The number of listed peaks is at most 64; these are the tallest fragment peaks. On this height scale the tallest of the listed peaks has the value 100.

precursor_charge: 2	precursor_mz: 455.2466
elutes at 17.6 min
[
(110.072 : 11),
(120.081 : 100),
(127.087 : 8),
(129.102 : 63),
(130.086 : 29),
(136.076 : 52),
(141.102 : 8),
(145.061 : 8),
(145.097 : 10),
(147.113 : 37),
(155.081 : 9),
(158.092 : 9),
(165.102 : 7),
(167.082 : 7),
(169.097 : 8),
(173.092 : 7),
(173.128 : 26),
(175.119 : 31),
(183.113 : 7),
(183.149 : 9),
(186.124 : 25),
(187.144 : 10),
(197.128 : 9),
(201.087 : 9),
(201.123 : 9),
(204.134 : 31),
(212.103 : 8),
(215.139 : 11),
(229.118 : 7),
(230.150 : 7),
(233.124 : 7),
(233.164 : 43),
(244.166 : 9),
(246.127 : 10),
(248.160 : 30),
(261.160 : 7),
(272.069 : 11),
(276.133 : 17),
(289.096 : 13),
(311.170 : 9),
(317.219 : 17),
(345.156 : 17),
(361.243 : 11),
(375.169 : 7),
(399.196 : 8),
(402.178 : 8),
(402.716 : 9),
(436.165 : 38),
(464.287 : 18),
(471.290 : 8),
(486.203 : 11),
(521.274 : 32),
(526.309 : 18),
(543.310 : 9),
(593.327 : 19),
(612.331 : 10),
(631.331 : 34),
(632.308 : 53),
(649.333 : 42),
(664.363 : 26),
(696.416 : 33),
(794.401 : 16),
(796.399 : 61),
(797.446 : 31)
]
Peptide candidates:
1. IFQC(cam)ITK (0.99)
Modified residues: carbamidomethylation on C4; Calculated mass: 908.4790 Da; Precursor mass error: -0.4 ppm; Bonds covered: 6 of 6; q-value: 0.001; Source protein: OBP15 (677664, A0A8U1BZE2); Protein's organism: Apis mellifera; Order not fixed by the main ion series: none
Fragment matches:
120.081 immonium F
129.102 y1-H2O
130.086 y1-NH3
147.113 y1
230.150 y2-H2O
233.164 a2
248.160 y2
261.160 b2
361.243 y3
375.169 int(C(cam)IT)
402.178 int(QC(cam)I)
436.165 int(FQC(cam))
521.274 y4
632.308 y5-NH3
649.333 y5
796.399 y6
Further peaks fit a co-eluting peptide: SGTAEFLGK (2+, m/z 455.24): b2 145.061, y2 204.134, y3 317.219, y4 464.287, y5 593.327, y6 664.363

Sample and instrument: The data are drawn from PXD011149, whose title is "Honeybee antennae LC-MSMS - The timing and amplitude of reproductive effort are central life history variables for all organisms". Sample origin: Apis mellifera. Proteolysis: trypsin. What were the spectra measured on? Q Exactive.